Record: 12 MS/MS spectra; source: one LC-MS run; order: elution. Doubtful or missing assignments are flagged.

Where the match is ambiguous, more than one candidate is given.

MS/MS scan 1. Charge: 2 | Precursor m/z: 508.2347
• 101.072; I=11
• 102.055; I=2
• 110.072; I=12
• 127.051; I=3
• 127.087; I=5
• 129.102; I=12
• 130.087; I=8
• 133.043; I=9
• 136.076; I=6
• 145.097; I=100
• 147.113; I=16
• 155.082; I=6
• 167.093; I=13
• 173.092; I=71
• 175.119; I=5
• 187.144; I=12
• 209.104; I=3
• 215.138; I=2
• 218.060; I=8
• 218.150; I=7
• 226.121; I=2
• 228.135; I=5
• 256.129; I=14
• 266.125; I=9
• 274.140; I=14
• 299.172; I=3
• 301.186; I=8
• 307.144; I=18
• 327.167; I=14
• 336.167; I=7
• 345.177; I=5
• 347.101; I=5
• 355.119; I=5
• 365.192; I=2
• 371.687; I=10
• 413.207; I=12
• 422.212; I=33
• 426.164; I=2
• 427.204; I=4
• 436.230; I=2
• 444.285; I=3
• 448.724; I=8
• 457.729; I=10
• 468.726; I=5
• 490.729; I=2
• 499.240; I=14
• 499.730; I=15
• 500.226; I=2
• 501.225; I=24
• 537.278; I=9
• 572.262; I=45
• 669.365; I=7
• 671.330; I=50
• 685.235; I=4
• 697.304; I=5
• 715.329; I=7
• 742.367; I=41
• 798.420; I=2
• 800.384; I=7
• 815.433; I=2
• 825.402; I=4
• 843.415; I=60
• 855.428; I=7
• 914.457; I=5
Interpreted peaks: 147.113 y1 +K, 218.150 y2 +A, 669.365 y6, 798.420 y7 +E, 855.428 y8 +G, 218.060 b2 +C[Carbamidomethyl]G, 347.101 b3 +E, 685.235 b6 +SGH[Carbamidomethyl], 129.102 y1-H2O, 130.087 y1-NH3, 133.043 a1, 499.730 precursor-NH3(2+), 102.055 imm. E, 110.072 imm. H
Possible identities: {"C[Carbamidomethyl]GESGH[Carbamidomethyl]LAK": "40%", "something unlisted": "60%"}

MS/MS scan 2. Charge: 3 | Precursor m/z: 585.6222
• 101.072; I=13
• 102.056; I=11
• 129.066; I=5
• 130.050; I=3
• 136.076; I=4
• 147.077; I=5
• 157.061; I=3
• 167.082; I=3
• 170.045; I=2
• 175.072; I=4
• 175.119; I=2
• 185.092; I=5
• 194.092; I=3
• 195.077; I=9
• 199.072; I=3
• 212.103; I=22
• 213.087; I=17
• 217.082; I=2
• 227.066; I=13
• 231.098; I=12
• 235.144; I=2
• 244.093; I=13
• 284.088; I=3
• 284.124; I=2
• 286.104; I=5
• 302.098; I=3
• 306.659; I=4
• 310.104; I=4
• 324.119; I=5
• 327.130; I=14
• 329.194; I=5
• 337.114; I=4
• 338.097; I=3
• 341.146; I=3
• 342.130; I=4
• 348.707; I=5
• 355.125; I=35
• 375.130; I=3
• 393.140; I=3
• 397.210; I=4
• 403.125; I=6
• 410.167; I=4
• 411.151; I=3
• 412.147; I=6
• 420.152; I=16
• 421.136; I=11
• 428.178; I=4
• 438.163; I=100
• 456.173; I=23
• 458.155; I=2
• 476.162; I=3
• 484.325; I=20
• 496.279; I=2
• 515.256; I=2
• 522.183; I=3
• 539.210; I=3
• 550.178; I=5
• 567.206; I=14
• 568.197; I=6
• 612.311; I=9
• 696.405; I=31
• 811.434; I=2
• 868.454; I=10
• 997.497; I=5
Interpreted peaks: 175.119 y1 +R, 329.194 y3 +GP, 515.256 y5 +AD, 612.311 y6 +P, 306.659 y6(2+), 397.210 b3-NH3, 102.056 a1, 101.072 imm. Q
Possible identities: {"EVK[Carbamidomethyl]QLEEETPADGPR": "20%", "[Carbamidomethyl]-EVKQLEEETPADGPR": "10%", "something unlisted": "70%"}

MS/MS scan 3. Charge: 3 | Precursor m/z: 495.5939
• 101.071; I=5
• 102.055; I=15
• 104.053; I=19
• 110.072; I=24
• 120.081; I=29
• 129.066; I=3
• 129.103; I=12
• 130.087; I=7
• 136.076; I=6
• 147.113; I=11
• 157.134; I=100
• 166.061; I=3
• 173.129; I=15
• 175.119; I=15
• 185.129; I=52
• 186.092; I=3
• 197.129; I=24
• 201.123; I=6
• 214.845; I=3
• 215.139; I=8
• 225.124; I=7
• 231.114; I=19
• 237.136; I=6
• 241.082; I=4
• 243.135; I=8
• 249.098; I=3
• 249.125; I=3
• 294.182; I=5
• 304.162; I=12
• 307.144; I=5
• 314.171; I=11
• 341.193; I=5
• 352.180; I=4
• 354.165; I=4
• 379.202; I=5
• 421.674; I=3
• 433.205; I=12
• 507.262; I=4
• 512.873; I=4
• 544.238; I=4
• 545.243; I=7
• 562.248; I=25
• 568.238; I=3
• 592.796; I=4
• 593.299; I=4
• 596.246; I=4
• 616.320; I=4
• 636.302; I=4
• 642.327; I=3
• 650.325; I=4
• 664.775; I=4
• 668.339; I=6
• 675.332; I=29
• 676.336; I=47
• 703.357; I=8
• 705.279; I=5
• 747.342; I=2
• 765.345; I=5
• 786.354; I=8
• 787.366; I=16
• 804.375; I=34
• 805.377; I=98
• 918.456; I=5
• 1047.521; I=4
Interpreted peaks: 147.113 y1 +K, 341.193 y3 +HG, 616.320 y5 +FQ, 703.357 y6 +S, 352.180 y6(2+), 1047.521 y10, 592.796 y11(2+) +H, 642.327 y12(2+) +V, 201.123 b2 +SI, 668.339 b7, 129.103 y1-H2O, 130.087 y1-NH3, 593.299 b6-H2O, 650.325 b7-H2O, 173.129 a2, 101.071 imm. Q, 110.072 imm. H, 120.081 imm. F
Possible identities: {"SIVHSSGLSFQHGK isolated at M+1": "98%"}
PTMs: none
Matched intensity: 19%
Order taken from the database: S1-I2, S5-G7, F10-Q11, H12-G13

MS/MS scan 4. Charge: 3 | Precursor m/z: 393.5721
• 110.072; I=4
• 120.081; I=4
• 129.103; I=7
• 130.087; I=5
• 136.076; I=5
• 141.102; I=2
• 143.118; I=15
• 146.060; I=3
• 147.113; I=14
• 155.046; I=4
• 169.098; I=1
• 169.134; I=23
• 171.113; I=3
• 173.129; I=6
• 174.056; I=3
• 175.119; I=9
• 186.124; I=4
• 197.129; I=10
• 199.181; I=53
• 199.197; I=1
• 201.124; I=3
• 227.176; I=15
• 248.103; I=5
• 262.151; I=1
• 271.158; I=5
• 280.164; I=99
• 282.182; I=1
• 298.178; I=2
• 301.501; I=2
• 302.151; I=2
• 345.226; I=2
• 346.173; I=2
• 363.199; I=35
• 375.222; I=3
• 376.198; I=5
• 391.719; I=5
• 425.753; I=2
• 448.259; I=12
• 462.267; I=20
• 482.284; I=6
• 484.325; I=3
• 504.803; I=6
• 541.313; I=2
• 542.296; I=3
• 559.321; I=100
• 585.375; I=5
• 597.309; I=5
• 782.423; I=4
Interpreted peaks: 175.119 y1 +R, 345.226 y3 +GI, 482.284 y4 +H, 597.309 y5 +D, 782.423 y6 +K[Carbamidomethyl], 391.719 y6(2+), 448.259 y7(2+) +L, 504.803 y8(2+) +I, 171.113 b2 +GL, 143.118 a2, 110.072 imm. H
Possible identities: {"GLILK[Carbamidomethyl]DHGIR": "40%", "something unlisted": "60%"}

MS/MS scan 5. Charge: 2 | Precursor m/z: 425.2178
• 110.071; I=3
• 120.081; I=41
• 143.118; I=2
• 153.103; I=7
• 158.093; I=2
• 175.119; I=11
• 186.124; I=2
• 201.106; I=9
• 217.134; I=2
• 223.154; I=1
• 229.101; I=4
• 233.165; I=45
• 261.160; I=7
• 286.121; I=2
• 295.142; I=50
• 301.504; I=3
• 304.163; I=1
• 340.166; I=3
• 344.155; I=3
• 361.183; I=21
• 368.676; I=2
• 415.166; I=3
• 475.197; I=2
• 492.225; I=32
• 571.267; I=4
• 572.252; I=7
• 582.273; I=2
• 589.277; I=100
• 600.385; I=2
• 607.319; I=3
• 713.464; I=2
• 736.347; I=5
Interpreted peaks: 175.119 y1 +R, 304.163 y2 +E, 361.183 y3 +G, 492.225 y4 +M, 589.277 y5 +P, 295.142 y5(2+), 736.347 y6 +F, 368.676 y6(2+), 261.160 b2 +IF, 158.093 y1-NH3, 344.155 y3-NH3, 475.197 y4-NH3, 571.267 y5-H2O, 572.252 y5-NH3, 233.165 a2, 201.106 internal PM-CO, 229.101 internal PM, 286.121 internal PMG, 415.166 internal PMGE, 120.081 imm. F
Possible identities: {"IFPMGER": "99%"}
PTMs: none
Matched intensity: 92%
Order taken from the database: none

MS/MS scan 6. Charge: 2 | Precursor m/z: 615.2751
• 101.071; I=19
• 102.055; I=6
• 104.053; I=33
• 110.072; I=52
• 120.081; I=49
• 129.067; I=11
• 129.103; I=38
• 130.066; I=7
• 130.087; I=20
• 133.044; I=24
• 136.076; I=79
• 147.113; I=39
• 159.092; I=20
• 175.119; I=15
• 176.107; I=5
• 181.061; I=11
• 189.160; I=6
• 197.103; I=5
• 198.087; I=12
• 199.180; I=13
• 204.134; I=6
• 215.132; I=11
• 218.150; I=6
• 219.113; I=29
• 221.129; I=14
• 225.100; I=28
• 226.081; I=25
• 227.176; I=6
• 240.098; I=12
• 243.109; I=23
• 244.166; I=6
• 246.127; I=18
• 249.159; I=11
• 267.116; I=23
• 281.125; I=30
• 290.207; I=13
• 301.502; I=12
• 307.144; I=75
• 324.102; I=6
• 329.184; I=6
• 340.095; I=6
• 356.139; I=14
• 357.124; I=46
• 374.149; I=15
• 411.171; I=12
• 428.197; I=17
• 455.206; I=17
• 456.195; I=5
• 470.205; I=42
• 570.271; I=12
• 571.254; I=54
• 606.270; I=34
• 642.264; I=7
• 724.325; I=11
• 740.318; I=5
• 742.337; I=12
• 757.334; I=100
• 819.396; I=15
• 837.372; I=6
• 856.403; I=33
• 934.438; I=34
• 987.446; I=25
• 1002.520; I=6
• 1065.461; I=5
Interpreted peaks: 147.113 y1 +K, 307.144 y2 +C[Carbamidomethyl], 470.205 y3 +Y, 571.254 y4 +T, 757.334 y5 +W, 856.403 y6 +V, 987.446 y7 +M, 243.109 b2 +QN, 374.149 b3 +M, 129.103 y1-H2O, 130.087 y1-NH3, 225.100 b2-H2O, 226.081 b2-NH3, 356.139 b3-H2O, 357.124 b3-NH3, 455.206 b4-H2O, 456.195 b4-NH3, 642.264 b5-NH3, 742.337 b6-H2O, 101.071 a1, 606.270 precursor-H2O(2+), 324.102 internal YC[Carbamidomethyl], 104.053 imm. M, 133.044 imm. C(cam), 136.076 imm. Y, 159.092 imm. W
Possible identities: {"QNMVWTYC[Carbamidomethyl]K": "99%"}
PTMs: carbamidomethylation on C8
Matched intensity: 61%
Order taken from the database: Q1-N2

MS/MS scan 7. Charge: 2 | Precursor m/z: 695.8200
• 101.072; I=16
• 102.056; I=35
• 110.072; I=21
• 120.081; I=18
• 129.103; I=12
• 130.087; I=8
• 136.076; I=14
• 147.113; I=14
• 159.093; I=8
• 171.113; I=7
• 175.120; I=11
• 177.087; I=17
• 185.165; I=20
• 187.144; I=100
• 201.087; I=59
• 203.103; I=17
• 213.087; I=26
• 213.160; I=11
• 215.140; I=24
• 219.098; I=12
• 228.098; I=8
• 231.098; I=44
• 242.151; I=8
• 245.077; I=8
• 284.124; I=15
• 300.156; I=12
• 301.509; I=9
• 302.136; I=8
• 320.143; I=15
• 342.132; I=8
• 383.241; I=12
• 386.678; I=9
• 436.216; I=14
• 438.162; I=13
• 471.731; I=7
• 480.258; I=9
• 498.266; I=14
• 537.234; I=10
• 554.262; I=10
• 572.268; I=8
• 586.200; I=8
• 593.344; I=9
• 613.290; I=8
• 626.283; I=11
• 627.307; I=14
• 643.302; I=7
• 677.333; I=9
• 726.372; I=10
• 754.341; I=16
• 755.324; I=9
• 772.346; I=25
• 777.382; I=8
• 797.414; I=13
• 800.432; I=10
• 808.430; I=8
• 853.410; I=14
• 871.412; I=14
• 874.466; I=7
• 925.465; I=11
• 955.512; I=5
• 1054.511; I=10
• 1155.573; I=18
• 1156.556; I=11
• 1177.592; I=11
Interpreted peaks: 219.098 y2 +EA, 320.143 y3 +T, 572.268 b6, 643.302 b7 +A, 772.346 b8 +E, 871.412 b9 +V, 201.087 y2-H2O, 302.136 y3-H2O, 554.262 b6-H2O, 626.283 b7-NH3, 754.341 b8-H2O, 755.324 b8-NH3, 853.410 b9-H2O, 101.072 a1, 300.156 internal VAE, 102.056 imm. E
Possible identities: {"QGDATVAEVAETEA": "90%"}
PTMs: none
Matched intensity: 28%
Order taken from the database: Q1-V6, A10-E11, E13-A14

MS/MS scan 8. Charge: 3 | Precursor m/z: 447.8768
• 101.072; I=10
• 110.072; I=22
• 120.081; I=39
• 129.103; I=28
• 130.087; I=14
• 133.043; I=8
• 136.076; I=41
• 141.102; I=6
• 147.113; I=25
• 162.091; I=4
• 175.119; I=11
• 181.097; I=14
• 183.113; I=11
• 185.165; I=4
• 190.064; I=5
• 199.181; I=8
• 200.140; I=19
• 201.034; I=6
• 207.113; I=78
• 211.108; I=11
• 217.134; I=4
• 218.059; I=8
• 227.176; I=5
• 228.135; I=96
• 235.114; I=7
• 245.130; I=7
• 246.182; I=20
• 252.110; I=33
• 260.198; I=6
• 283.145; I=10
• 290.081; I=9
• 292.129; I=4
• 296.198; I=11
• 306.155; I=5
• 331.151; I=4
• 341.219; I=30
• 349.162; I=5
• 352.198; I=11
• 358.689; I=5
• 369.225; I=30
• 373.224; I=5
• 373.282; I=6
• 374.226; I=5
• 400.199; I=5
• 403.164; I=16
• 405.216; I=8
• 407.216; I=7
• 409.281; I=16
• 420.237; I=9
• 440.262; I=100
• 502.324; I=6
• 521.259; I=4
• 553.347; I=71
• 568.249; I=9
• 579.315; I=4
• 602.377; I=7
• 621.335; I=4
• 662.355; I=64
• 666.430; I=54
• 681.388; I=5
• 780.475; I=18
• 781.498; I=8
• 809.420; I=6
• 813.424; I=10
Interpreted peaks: 147.113 y1 +K, 246.182 y2 +V, 579.315 y5 +AFD, 358.689 y6(2+) +H, 813.424 y7 +P, 407.216 y7(2+), 218.059 b2 +GC[Carbamidomethyl], 129.103 y1-H2O, 130.087 y1-NH3, 190.064 a2, 110.072 imm. H, 120.081 imm. F, 133.043 imm. C(cam), 136.076 imm. Y
Possible identities: {"GC[Carbamidomethyl]FYPHAFDVK isolated at M+1": "90%"}
PTMs: carbamidomethylation on C2
Matched intensity: 21%
Order taken from the database: G1-C2, F3-Y4, A7-D9

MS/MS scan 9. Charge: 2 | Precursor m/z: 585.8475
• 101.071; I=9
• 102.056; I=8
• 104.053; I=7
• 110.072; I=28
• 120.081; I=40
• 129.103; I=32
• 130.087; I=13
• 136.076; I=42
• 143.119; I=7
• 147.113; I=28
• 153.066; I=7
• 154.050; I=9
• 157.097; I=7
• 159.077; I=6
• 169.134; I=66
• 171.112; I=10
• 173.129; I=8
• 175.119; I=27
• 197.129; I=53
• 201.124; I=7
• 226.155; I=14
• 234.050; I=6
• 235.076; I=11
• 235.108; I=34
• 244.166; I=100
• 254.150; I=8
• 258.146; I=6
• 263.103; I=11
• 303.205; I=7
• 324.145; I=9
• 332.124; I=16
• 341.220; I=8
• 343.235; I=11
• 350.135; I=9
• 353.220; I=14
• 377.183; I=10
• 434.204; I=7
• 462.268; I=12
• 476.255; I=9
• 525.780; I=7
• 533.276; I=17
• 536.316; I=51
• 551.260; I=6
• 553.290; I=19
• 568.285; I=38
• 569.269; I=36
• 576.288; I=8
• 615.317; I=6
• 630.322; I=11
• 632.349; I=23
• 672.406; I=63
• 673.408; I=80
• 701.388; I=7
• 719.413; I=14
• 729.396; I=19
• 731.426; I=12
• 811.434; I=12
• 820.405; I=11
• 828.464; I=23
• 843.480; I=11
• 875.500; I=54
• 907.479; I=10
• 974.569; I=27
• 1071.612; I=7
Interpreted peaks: 147.113 y1 +K, 244.166 y2 +P, 343.235 y3 +V, 719.413 y6 +NYV, 875.500 y8 +GV, 974.569 y9 +V, 1071.612 y10 +P, 536.316 y10(2+), 197.129 b2 +VP, 353.220 b4 +VG, 729.396 b7 +VNY, 828.464 b8 +V, 129.103 y1-H2O, 130.087 y1-NH3, 226.155 y2-H2O, 811.434 b8-NH3, 169.134 a2, 157.097 internal VG, 254.150 internal PVG, 377.183 internal VNY, 434.204 internal GVNY, 476.255 internal VNYV, 630.322 internal PVGVNY, 136.076 imm. Y
Possible identities: {"VPVGVNYVVPK": "99%"}
PTMs: none
Matched intensity: 49%
Order taken from the database: N6-Y7

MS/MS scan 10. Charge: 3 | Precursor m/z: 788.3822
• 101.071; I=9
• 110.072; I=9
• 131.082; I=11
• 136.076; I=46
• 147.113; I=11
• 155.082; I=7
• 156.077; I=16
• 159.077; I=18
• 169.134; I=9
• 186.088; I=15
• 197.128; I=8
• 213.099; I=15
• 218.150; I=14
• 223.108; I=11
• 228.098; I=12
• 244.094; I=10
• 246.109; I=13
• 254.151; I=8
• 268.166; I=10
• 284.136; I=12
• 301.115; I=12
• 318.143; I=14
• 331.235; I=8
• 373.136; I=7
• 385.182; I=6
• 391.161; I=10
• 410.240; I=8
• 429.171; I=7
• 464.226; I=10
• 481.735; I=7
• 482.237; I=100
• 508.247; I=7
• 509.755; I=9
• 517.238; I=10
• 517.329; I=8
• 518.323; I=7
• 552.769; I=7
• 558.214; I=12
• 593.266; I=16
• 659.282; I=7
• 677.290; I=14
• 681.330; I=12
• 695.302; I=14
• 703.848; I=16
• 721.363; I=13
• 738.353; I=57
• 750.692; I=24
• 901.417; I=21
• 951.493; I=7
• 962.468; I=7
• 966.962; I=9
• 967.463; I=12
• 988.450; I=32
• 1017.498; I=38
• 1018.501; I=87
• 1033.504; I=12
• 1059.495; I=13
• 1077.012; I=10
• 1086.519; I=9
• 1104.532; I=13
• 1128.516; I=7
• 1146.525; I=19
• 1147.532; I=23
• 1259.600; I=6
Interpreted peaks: 951.493 y9, 721.363 y13(2+), 966.962 y18(2+), 1077.012 y20(2+) +GY, 750.692 y21(3+) +P, 268.166 b3 +IPG, 1059.495 b20(2+), 1086.519 b21-NH3(2+), 101.071 imm. Q, 110.072 imm. H, 136.076 imm. Y, 967.463 y18(2+)+i
Possible identities: {"IPGYGFSEAPHQQGFDTLATAR": "50%", "something unlisted": "50%"}

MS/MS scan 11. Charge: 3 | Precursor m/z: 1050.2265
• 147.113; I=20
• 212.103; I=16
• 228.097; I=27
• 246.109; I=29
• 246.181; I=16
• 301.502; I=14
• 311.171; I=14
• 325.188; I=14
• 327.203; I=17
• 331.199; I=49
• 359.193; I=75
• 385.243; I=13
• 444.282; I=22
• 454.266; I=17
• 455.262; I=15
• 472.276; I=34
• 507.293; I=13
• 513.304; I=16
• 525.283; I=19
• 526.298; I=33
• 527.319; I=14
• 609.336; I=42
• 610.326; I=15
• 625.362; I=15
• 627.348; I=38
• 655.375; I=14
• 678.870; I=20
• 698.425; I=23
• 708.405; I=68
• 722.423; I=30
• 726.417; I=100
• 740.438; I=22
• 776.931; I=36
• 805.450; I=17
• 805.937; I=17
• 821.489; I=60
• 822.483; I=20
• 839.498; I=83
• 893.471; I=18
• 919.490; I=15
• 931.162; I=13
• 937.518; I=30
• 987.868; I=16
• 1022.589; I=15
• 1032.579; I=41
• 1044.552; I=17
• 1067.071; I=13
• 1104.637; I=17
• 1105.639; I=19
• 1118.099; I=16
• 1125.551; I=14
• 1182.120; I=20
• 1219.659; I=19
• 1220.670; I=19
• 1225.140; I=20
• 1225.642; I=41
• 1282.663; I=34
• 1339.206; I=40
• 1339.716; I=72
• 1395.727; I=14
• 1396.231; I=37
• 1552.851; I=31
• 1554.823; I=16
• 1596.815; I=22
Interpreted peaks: 147.113 y1 +K, 246.181 y2 +V, 1104.637 y10, 1219.659 y11 +D, 678.870 y12(2+) +H, 1552.851 y14 +PV, 776.931 y14(2+), 1067.071 y19(2+), 1225.140 y23(2+), 1282.663 y24(2+) +D, 1339.206 y25(2+) +L, 246.109 b3 +STG, 359.193 b4 +L, 472.276 b5 +I, 1596.815 b16, 1395.727 b27(2+), 527.319 y5-NH3, 655.375 y6-NH3, 1339.716 y12-NH3, 228.097 b3-H2O, 454.266 b5-H2O, 331.199 a4, 444.282 a5, 1044.552 precursor-NH3(3+), 385.243 internal TGLI, 1105.639 y10+i, 1220.670 y11+i, 1225.642 y23(2+)+i, 1396.231 b27(2+)+i
Possible identities: {"STGLILDSGATH[Carbamidomethyl]TTAIPVHDGYVLQQGIVK": "35%", "something unlisted": "65%"}

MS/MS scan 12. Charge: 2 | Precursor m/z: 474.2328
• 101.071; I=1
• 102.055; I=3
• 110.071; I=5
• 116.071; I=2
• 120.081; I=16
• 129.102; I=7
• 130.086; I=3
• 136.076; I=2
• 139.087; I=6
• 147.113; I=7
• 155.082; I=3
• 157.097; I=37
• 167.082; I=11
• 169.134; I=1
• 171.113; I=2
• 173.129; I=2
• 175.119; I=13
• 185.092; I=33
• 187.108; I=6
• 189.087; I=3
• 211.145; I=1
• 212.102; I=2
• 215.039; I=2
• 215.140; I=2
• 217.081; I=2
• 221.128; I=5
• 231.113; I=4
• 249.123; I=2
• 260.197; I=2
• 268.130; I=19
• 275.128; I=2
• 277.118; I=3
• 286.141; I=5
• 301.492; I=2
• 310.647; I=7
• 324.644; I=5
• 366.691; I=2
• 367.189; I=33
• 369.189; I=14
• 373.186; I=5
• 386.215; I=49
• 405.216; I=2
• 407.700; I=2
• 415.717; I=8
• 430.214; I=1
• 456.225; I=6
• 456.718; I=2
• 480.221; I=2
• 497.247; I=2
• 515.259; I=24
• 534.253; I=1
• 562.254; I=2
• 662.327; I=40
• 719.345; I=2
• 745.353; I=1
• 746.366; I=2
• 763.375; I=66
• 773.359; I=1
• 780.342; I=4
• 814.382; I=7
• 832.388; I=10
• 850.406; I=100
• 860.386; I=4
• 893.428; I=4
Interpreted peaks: 175.119 y1 +R, 386.215 y3 +PN, 515.259 y4 +E, 662.327 y5 +F, 763.375 y6 +T, 850.406 y7 +S, 185.092 b2 +PS, 286.141 b3 +T, 562.254 b5 +FE, 369.189 y3-NH3, 497.247 y4-H2O, 373.186 y6-H2O(2+), 167.082 b2-H2O, 268.130 b3-H2O, 157.097 a2, 534.253 a5, 189.087 internal ST, 212.102 internal PN, 221.128 internal TF-CO, 231.113 internal TF-H2O, 249.123 internal TF, 277.118 internal FE, 102.055 imm. E, 120.081 imm. F
Possible identities: {"PSTFEPNR": "99%"}
PTMs: none
Matched intensity: 73%
Order taken from the database: P6-N7

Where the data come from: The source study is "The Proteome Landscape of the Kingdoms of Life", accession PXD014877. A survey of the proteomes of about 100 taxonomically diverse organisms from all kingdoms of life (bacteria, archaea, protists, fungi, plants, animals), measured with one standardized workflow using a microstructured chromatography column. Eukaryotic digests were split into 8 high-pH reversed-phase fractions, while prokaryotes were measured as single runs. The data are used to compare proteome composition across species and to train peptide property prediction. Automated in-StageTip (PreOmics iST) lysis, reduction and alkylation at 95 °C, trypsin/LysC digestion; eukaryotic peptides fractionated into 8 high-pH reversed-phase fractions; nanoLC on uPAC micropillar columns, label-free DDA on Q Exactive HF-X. Sample conditions: organism: Gallus gallus; fraction: high-pH fraction 7. Protease for the digest: trypsin. Note that fragmentation was by HCD.